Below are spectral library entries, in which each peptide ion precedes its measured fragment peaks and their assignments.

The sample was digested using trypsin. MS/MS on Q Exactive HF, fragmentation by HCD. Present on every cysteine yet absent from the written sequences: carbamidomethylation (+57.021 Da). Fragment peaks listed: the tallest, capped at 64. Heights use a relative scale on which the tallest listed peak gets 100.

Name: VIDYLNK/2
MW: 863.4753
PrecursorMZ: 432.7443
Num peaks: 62
102.056 5
120.081 27
129.102 46 y1-18
130.066 4
130.086 12 y1-17
136.075 41 imm Y
143.118 31
147.113 18 y1
157.076 4
157.097 4
157.134 25
158.059 4
159.077 5
159.091 3
171.112 6
173.129 14
175.087 20
175.119 28
178.054 5
185.128 16
185.165 100 a2
186.087 5
186.125 11
187.071 5
187.144 7
193.098 4
200.138 5
201.124 6
209.077 27
213.160 13 b2
214.121 3
215.139 6
226.080 4
226.118 7
228.134 5
244.130 6 y2-17
249.158 3
251.102 14
261.156 31 y2
274.186 20
279.097 21
302.098 21
325.182 3
374.239 13 y3
387.270 35
389.248 7
392.181 15 int IDY
415.234 4
426.220 4
467.736 6
499.338 7
506.229 4
517.272 23
520.293 13
526.227 6
537.305 21 y4
552.785 4
561.785 4
649.356 5
652.331 74 y5
748.407 5
765.414 24 y6
Conf.: 99%